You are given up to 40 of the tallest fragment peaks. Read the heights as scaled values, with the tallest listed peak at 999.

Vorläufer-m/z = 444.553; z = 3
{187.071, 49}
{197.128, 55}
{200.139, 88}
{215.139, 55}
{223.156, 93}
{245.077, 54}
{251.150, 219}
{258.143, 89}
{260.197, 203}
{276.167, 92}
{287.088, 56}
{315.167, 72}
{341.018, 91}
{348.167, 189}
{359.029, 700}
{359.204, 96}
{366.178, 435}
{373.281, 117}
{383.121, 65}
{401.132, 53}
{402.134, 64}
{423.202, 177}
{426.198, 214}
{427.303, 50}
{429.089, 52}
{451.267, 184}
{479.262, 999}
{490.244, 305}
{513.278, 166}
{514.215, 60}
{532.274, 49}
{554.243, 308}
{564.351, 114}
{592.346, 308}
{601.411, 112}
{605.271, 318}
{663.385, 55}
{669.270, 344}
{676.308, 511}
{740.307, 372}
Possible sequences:
1. HLDLIADMM[+15.9949]TR, 95%
Formula: C55H94N16O18S2 | Calculated mass: 1330.6373 Da | From protein: DNA-directed RNA polymerase I subunit RPA190 (RPA190, P10964) | Location: 1581-1591 | Observed mass: 1330.637 Da | Order not fixed by the main ion series: H1-L2, T10-R11
Fragment matches:
int. AD	187.071
a2	223.156
b2	251.150
y2	276.167
b3-H2O	348.167
y3-CH4SO	359.204
b3	366.178
y3	423.202
a4	451.267
b4	479.262
y4-CH4SO	490.244
y4	554.243
a5	564.351
b5	592.346
y5-CH4SO	605.271
b6	663.385
y5	669.270
y6-CH4SO	676.308
y6	740.307

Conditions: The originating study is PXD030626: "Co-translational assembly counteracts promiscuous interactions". In terms of species, the sample is from Saccharomyces cerevisiae. Experimental condition: material: affinity pull-down eluate. Proteins were digested with trypsin. The spectra were recorded on Orbitrap Fusion Lumos. Multiply charged fragments may be listed at their singly charged m/z, since the data were charge-deconvoluted.